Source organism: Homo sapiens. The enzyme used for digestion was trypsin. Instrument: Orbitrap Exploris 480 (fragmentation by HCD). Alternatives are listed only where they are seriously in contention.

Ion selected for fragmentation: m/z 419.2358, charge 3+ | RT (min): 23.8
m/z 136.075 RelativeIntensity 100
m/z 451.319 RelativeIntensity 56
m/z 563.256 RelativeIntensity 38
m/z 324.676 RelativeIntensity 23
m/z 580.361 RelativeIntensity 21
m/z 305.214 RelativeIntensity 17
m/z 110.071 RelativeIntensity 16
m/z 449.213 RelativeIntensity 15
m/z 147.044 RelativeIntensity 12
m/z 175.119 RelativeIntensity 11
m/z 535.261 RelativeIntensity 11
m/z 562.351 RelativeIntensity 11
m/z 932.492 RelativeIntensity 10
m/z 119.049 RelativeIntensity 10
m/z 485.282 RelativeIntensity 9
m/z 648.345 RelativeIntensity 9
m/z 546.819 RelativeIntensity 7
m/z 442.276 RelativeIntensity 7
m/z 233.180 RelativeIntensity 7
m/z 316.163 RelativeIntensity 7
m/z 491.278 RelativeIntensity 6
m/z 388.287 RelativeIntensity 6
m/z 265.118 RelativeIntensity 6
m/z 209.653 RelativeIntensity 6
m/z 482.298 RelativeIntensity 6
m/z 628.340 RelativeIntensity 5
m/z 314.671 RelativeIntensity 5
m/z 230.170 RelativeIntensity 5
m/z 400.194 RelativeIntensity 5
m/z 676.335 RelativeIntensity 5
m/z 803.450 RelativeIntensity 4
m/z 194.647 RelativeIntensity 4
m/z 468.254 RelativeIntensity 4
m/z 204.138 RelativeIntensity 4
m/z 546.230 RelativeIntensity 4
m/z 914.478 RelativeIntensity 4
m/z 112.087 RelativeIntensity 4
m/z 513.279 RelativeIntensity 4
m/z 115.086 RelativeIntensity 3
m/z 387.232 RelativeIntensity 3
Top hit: YERNIEK[TMTpro]
Conf.: 0.99
PTMs: a TMTpro tag on K7
Elemental formula: C49[13C]7H91N13[15N]2O17
Calculated mass: 1254.6893 Da
Bonds covered: 6 of 6
Protein's organism: Homo sapiens
Order taken from the database: none
Fragment ions:
m/z 136.075 RelativeIntensity 100 ion imm Y
m/z 451.319 RelativeIntensity 56 ion y1
m/z 563.256 RelativeIntensity 38 ion b4
m/z 324.676 RelativeIntensity 23 ion ?
m/z 580.361 RelativeIntensity 21 ion y2
m/z 305.214 RelativeIntensity 17 ion cleaved tag
m/z 110.071 RelativeIntensity 16 ion ?
m/z 449.213 RelativeIntensity 15 ion b3
m/z 147.044 RelativeIntensity 12 ion ?
m/z 175.119 RelativeIntensity 11 ion ?
m/z 535.261 RelativeIntensity 11 ion a4
m/z 562.351 RelativeIntensity 11 ion y2-H2O
m/z 932.492 RelativeIntensity 10 ion ?
m/z 119.049 RelativeIntensity 10 ion ?
m/z 485.282 RelativeIntensity 9 ion ?
m/z 648.345 RelativeIntensity 9 ion a5
m/z 546.819 RelativeIntensity 7 ion y6++
m/z 442.276 RelativeIntensity 7 ion ?
m/z 233.180 RelativeIntensity 7 ion ?
m/z 316.163 RelativeIntensity 7 ion ?
m/z 491.278 RelativeIntensity 6 ion ?
m/z 388.287 RelativeIntensity 6 ion ?
m/z 265.118 RelativeIntensity 6 ion a2
m/z 209.653 RelativeIntensity 6 ion ?
m/z 482.298 RelativeIntensity 6 ion y5++
m/z 628.340 RelativeIntensity 5 ion ?
m/z 314.671 RelativeIntensity 5 ion ?
m/z 230.170 RelativeIntensity 5 ion ?
m/z 400.194 RelativeIntensity 5 ion int. ERN
m/z 676.335 RelativeIntensity 5 ion b5
m/z 803.450 RelativeIntensity 4 ion ?
m/z 194.647 RelativeIntensity 4 ion ?
m/z 468.254 RelativeIntensity 4 ion ?
m/z 204.138 RelativeIntensity 4 ion ?
m/z 546.230 RelativeIntensity 4 ion b4-NH3
m/z 914.478 RelativeIntensity 4 ion ?
m/z 112.087 RelativeIntensity 4 ion imm R-NH3
m/z 513.279 RelativeIntensity 4 ion int. ERNI
m/z 115.086 RelativeIntensity 3 ion ?
m/z 387.232 RelativeIntensity 3 ion ?